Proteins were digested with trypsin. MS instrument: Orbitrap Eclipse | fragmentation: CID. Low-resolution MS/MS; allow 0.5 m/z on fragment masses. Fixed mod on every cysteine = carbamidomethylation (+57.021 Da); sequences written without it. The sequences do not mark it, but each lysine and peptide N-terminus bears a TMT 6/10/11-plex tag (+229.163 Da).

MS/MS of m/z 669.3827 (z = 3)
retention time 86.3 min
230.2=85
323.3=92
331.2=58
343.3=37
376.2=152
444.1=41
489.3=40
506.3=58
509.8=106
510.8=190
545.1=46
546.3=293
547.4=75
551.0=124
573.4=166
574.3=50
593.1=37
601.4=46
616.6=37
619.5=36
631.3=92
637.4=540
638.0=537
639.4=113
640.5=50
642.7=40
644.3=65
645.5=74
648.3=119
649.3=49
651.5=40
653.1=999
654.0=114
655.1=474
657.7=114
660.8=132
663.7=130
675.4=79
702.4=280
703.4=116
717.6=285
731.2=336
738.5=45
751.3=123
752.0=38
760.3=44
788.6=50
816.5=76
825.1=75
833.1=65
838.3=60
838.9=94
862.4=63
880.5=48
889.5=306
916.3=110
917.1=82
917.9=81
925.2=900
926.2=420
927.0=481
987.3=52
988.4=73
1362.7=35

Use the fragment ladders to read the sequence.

The precursor is at m/z 669.3827, its charge is 3+, and its neutral mass is 2005.126 Da.

Beginning at water plus a proton (19.018), read the y ions from the C-terminus:
y1 376.2: +357.2 = K(+229.16)
y2 489.3: +113.1 = L/I
y3 546.3: +57.0 = G
y4 675.4: +129.1 = E
y5 788.6: +113.2 = L/I
y6 889.5: +100.9 = T
y7 988.4: +98.9 = V
Whole peptide (MH+) minus the last y ion: 1017.7 = an unresolved gap

Series: b; read from: N-terminus; start: a proton (1.007):
b1 331.2: +330.2 = T with the terminal +229.16
b2 444.1: +112.9 = L/I
b4 702.4: +258.3 = possibly E + E
b5 862.4: +160.0 = C(+57.02)

Given the precursor mass, the b ion at 862.4 and the y ion at 988.4 break bonds that are 156.3 apart: R

These singly charged ions give only part of the sequence: TL{258.3}CRVTLEGLK. L is written for L/I.

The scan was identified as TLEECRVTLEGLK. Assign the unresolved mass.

Gap 258.3 -> EE (258.085)
Its calculated mass is 2005.128 Da, and the precursor gives 2005.126.

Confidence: firm
Annotation: {"b1": 331.2, "y1": 376.2, "b2": 444.1, "y2": 489.3, "b6^2": 509.8, "y3": 546.3, "y3 13C": 547.4, "b3 or y8^2": 573.4, "y9^2": 653.1, "b9-H2O^2 or b9-NH3^2": 657.7, "p-H2O^3": 663.7, "y4": 675.4, "b4": 702.4, "b4 13C": 703.4, "y10^2": 717.6, "b10^2": 731.2, "y5": 788.6, "y12^2": 838.9, "b5": 862.4, "y6": 889.5, "y7": 988.4}